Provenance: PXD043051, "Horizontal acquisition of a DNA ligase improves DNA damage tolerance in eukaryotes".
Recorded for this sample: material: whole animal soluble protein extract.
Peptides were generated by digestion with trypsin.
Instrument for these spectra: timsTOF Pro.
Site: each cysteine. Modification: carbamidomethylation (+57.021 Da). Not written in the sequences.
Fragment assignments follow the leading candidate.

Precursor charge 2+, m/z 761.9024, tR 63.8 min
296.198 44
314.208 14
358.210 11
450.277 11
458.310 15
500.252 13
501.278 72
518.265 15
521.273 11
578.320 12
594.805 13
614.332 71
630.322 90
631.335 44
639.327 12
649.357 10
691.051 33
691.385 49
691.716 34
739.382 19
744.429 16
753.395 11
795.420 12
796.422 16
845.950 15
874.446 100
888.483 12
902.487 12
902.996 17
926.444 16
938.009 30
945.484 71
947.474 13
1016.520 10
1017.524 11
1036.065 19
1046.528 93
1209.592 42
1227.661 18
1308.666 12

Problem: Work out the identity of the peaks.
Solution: 874.45 (y8), 1046.53 (y10), 630.32 (y6), 501.28 (y5), 945.48 (y9), 296.20 (b3-H2O), 1209.59 (y11), 744.43 (b7-H2O), 314.21 (b3), 578.32 (b5), 1308.67 (y12), 753.40 (precursor-NH3++), 649.36 (b6)

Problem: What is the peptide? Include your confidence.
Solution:
* LTVYTALMEPATGR (0.99)

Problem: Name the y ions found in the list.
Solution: y5, y6, y8, y9, y10, y11 and y12.

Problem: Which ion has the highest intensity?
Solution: The ion y8 gives the peak at m/z 874.446; it corresponds to the last 8 residues (LMEPATGR), charge 1+.